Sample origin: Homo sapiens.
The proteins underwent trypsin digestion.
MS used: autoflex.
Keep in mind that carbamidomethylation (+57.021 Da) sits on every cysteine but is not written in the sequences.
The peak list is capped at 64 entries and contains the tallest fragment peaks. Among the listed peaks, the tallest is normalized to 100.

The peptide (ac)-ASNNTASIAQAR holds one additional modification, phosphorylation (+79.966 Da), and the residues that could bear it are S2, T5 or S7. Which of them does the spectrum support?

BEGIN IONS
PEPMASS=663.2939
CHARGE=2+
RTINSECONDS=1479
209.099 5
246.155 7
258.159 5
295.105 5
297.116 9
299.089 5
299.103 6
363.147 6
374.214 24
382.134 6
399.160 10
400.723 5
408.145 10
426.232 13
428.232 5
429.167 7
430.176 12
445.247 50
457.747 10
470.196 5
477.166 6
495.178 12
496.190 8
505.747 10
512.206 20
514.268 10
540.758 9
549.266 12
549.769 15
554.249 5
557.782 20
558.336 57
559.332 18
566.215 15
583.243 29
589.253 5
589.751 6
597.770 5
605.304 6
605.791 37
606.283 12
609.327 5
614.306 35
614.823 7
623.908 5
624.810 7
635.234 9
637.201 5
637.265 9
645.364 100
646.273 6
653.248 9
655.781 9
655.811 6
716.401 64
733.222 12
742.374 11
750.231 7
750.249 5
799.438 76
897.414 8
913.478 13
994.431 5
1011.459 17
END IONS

Agreement with y6 at 645.364 and y7 at 716.401 is found for T5 but not for S7. What is seen for b4 at 429.167, y8 at 897.414 and y9 at 1011.459 fits T5 and does not fit S2. The peptide is (ac)-ASNNT(ph)ASIAQAR, with the modification on T5.

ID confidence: confident
Marked peaks:
y2	246.155
b3-H2O	297.116
y3	374.214
b4	429.167
y4	445.247
b5-H3PO4	512.206
y10-H3PO4++	514.268
y10-H2O++	554.249
y11-H3PO4++	557.782
y5	558.336
b6-H3PO4	583.243
y11-H2O++	597.770
precursor-H3PO4++	614.306
y6	645.364
y7	716.401
b7-H2O	750.249
y8-H3PO4	799.438
y8	897.414
y9-H3PO4	913.478
y9-NH3	994.431
y9	1011.459